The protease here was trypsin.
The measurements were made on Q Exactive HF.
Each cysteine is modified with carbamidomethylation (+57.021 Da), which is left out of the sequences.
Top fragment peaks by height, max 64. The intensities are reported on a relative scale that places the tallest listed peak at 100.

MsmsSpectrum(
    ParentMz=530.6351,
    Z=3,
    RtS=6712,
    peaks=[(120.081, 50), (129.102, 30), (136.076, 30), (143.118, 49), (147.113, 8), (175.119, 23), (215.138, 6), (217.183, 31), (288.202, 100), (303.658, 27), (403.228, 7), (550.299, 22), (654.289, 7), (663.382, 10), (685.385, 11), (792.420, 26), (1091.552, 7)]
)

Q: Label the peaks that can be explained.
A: 120.081 is immonium F | 143.118 is a2 | 175.119 is y1 | 288.202 is y2 | 403.228 is y3 | 550.299 is y4 | 663.382 is y5 | 685.385 is b7 | 792.420 is y6 | 1091.552 is y9

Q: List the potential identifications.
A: GISLKDAIEIFDIR
Reliability: 0.99
Other possibilities: nothing close

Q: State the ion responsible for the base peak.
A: The peak at m/z 288.202 is y2: the last 2 residues (IR), charge 1+.

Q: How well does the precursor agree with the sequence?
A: The m/z calculates to 530.6348, so the error is +0.6 ppm.